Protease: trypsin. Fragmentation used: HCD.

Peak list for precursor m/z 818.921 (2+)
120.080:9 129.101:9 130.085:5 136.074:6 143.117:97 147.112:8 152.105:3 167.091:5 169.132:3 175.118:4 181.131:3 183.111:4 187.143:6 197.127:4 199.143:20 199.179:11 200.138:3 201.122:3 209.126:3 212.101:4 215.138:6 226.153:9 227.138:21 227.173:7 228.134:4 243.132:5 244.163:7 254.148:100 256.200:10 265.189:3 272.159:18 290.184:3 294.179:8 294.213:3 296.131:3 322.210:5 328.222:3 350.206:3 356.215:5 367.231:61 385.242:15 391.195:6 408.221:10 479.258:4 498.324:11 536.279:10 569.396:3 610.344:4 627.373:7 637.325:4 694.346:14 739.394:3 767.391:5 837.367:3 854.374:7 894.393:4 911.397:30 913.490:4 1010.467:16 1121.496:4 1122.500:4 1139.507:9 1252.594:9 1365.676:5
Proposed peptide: [+57.0215]-LTLLEVGC[+57.0215]GTGANFK (moderate, 70%)
Peak assignments: 147.11 = y1, 294.18 = y2, 408.22 = y3, 479.26 = y4, 536.28 = y5, 637.33 = y6, 694.35 = y7, 854.37 = y8, 911.40 = y9, 1010.47 = y10, 1139.51 = y11, 1252.59 = y12, 1365.68 = y13, 272.16 = b2, 385.24 = b3, 498.32 = b4, 627.37 = b5, 129.10 = y1-H2O, 130.09 = y1-NH3, 391.20 = y3-NH3, 1121.50 = y11-H2O, 254.15 = b2-H2O, 367.23 = b3-H2O, 143.12 = a1, 244.16 = a2, 187.14 = internal TL-CO, 197.13 = internal TL-H2O, 199.18 = internal LL-CO, 215.14 = internal TL, 227.17 = internal LL, 243.13 = internal LE, 328.22 = internal TLL, 356.22 = internal LLE, 120.08 = imm. F, 1122.50 = y11-H2O iso1